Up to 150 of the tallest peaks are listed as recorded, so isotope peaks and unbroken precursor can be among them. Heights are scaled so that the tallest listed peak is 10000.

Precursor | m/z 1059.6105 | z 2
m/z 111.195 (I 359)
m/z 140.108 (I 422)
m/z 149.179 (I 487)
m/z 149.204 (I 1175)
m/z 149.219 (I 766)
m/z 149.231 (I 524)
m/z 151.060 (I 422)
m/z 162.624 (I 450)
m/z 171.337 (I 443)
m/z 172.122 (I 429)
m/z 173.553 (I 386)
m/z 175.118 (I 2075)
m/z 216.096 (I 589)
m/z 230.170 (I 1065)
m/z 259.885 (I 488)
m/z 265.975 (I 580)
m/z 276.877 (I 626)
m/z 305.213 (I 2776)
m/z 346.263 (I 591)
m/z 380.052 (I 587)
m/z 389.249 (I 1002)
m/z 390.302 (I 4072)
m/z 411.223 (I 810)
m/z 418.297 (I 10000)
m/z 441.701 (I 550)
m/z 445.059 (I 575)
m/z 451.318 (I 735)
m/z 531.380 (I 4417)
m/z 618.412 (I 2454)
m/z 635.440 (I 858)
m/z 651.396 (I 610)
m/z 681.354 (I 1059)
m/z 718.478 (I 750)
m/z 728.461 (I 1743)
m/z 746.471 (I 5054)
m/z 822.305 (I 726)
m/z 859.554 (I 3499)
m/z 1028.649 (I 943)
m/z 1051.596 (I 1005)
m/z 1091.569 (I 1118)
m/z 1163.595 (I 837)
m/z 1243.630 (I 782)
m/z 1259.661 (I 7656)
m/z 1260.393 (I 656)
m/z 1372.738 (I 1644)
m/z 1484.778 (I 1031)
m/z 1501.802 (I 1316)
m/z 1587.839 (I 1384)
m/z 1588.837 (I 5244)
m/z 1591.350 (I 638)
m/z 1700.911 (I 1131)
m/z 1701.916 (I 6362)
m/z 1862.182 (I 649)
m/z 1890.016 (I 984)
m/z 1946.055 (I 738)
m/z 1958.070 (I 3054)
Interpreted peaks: y1 175.118, y3 389.249, y5 681.354, y9 1091.569, y11 1259.661, y12 1372.738, y14 1587.839, y15 1700.911, b1 418.297, b2 531.380, b3 618.412, b4 746.471, b5 859.554, b4-H2O 728.461, a1 390.302, a4 718.478, int(SQ) 216.096, int(PALE) 411.223, cleaved tag 305.213
Candidate sequences:
  (tmtpro)-IISQLPAPALEYETLR: almost certain
Molecular formula: C91[13C]7H161N21[15N]2O28
Calculated monoisotopic mass: 2117.2057 Da
Error: +0.4 ppm
Source protein: Dystonin (Dst, Q91ZU6)
Taxon: Mus musculus
Neutral mass: 2117.206 Da

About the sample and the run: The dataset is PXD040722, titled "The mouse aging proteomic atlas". Biological source: Mus musculus. Sample details: strain: C57BL/6J; genotype: wild type; mixed in run: ages 6, 15, 24 and 30 months. The sample was digested using trypsin. Acquisition was done on Orbitrap Fusion Lumos.